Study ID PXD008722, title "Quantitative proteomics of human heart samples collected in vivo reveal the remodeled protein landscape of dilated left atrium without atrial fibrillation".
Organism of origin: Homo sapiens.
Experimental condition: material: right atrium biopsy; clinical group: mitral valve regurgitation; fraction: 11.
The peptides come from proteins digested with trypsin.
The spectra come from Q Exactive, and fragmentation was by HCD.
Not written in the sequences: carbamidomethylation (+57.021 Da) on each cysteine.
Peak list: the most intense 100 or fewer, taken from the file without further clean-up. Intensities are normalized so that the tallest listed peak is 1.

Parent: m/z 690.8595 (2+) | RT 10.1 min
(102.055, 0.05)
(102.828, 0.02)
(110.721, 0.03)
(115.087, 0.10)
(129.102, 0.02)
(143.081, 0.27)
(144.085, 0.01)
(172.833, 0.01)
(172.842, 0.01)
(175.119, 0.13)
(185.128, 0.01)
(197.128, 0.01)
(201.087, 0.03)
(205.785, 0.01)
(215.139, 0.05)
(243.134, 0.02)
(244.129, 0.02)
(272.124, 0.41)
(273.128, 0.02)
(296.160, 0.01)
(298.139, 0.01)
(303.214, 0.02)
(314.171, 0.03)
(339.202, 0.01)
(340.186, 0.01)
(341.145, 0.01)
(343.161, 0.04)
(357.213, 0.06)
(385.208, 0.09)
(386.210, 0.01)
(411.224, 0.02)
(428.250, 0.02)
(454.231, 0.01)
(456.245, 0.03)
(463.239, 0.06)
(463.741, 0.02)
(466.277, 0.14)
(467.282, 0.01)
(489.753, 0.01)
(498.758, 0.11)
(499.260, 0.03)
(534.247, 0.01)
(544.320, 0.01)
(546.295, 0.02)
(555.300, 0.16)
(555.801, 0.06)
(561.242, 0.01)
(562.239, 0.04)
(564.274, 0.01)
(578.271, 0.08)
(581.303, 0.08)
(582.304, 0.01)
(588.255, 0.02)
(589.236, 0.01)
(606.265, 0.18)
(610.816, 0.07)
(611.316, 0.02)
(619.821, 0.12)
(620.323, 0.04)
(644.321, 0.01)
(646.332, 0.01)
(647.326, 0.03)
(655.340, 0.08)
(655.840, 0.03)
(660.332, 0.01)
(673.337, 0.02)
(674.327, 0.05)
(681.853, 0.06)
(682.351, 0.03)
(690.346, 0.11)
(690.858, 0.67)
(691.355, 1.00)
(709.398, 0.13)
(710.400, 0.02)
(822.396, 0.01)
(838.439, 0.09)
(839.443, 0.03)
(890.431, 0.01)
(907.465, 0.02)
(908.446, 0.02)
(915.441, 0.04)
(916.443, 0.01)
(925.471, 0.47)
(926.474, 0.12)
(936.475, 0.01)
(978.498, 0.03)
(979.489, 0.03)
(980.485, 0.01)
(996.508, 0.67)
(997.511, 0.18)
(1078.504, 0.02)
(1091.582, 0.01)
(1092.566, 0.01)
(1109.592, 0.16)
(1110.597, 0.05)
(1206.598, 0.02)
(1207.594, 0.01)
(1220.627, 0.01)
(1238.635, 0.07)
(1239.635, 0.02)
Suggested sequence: AAEIASEKDYKR
Chance of being right: 99%
PTMs: none | Mass error: -0.0 ppm | Cleavages seen: 11 of 11 | Source protein: Nebulette (NEBL, O76041) | Location: 477-488 | Order not shown by the fragments: none
Fragment assignments: 102.055: E immonium, 115.087: a2, 143.081: b2, 144.085: b2 iso1, 175.119: y1, 185.128: IA internal, 201.087: AE internal, 215.139: EI-CO internal, 243.134: EI internal, 244.129: a3, 272.124: b3, 273.128: b3 iso1, 296.160: AEI-H2O internal, 303.214: y2, 314.171: AEI internal, 357.213: a4, 385.208: b4, 386.210: b4 iso1, 428.250: a5, 454.231: y7-H2O(2+), 456.245: b5, 463.239: y7(2+), 463.741: y7(2+) iso1, 466.277: y3, 467.282: y3 iso1, 489.753: y8-H2O(2+), 498.758: y8(2+), 499.260: y8(2+) iso1, 546.295: y9-H2O(2+), 555.300: y9(2+), 555.801: y9(2+) iso1, 564.274: y4-NH3, 581.303: y4, 582.304: y4 iso1, 610.816: y10-H2O(2+), 611.316: y10-H2O(2+) iso1, 619.821: y10(2+), 620.323: y10(2+) iso1, 646.332: y11-H2O(2+), 655.340: y11(2+), 655.840: y11(2+) iso1, 681.853: p-H2O(2+), 682.351: p-H2O(2+) iso1, 690.858: p(2+), 691.355: p(2+) iso1, 709.398: y5, 710.400: y5 iso1, 838.439: y6, 839.443: y6 iso1, 907.465: y7-H2O, 908.446: y7-NH3, 915.441: b9, 916.443: b9 iso1, 925.471: y7, 926.474: y7 iso1, 978.498: y8-H2O, 979.489: y8-NH3, 980.485: y8-NH3 iso1, 996.508: y8, 997.511: y8 iso1, 1078.504: b10, 1091.582: y9-H2O, 1092.566: y9-NH3, 1109.592: y9, 1110.597: y9 iso1, 1206.598: b11, 1207.594: b11 iso1, 1220.627: y10-H2O, 1238.635: y10, 1239.635: y10 iso1